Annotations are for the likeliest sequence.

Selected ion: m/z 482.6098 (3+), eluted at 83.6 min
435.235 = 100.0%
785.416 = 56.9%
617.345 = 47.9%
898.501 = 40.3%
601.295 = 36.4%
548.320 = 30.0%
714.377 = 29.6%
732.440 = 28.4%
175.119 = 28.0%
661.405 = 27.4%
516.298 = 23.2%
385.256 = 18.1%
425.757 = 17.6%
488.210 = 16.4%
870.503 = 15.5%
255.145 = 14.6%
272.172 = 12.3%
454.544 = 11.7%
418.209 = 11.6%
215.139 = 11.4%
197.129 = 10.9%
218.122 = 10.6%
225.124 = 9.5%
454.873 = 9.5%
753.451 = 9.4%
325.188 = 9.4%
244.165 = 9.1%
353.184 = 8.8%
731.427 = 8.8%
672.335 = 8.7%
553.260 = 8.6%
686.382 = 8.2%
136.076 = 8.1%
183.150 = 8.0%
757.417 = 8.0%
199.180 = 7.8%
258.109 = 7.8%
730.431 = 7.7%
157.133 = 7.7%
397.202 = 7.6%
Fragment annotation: {"y1+": 175.12, "y3+": 435.24, "y3++": 218.12, "y4+": 548.32, "y5+": 661.41, "y6+": 732.44, "b4+": 488.21, "b5+": 601.30, "b6+": 714.38, "b7+": 785.42, "b8+": 898.50, "y3-NH3+": 418.21, "a6+": 686.38, "a7+": 757.42, "a8+": 870.50, "imm(Y)": 136.08}
Proposed sequence: SRDELLALIPYR
Assignment confidence: 98%
Competing matches: none in contention
Molecular formula: C65H108N18O19; Monoisotopic mass: 1444.8038 Da; Precursor mass error: +2.6 ppm; Intensity explained: 61%; Bonds covered: 7 of 11; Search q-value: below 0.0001; Neutral mass: 1444.808 Da

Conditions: Source organism: Moorella thermoacetica ATCC 39073. Experimental condition: strain: ATCC 39073. The digest was prepared with trypsin. The peptide ions were fragmented by HCD; the mass spectrometer was Orbitrap Fusion Lumos.